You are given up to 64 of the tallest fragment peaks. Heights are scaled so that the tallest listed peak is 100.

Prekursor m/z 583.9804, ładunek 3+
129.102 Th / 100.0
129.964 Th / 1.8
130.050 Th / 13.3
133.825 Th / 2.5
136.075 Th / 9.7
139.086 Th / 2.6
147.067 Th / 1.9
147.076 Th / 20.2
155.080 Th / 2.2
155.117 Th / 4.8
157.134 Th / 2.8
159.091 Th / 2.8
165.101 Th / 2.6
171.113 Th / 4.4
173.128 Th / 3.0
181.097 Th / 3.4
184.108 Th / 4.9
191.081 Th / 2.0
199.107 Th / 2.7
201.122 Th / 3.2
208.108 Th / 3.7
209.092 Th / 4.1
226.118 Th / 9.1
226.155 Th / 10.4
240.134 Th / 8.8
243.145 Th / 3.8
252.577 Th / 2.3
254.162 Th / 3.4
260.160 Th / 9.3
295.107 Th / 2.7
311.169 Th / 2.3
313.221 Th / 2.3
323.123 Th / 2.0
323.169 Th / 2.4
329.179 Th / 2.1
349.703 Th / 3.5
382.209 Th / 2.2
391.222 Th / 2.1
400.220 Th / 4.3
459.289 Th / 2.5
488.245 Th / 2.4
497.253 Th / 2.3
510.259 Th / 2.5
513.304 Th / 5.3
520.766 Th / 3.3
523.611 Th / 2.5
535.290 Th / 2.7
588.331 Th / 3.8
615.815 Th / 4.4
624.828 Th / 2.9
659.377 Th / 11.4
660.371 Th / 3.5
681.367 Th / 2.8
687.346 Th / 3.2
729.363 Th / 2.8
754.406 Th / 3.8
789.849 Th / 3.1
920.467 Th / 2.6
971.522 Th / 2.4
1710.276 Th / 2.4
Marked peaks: {"147.076": "y1 +Q", "260.160": "y2 +L", "459.289": "y4 +KA", "588.331": "y5 +E", "659.377": "y6 +A", "754.406": "y13^2", "243.145": "b2 +KN", "130.050": "y1-NH3", "971.522": "y9-NH3", "226.118": "b2-NH3", "323.169": "b3-NH3", "311.169": "int(AEK-H2O)", "313.221": "int(KAL)", "329.179": "int(AEK)", "400.220": "int(AEKA)"}
Peptide: KNPKFM[+15.9949]ETVAEKALQ
Confidence: probable
Lower-ranked matches: none
Elemental formula: C77H128N20O24S
Monoisotopic mass: 1748.9131 Da
Error: +3.6 ppm
Matched intensity: 27%
Bond coverage: 6 of 14
Organism: Homo sapiens
Residues the ladder does not order: K1-N2, P3-V9, K12-A13

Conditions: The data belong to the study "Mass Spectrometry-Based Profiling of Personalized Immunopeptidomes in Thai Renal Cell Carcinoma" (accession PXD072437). Species: Homo sapiens. Sample details: material: kidney tumour tissue; clinical group: renal cell carcinoma; extract: HLA class I immunopeptides (W6/32 immunoprecipitation); fraction: 4. No protease was added before measurement. What were the spectra measured on? Q Exactive HF.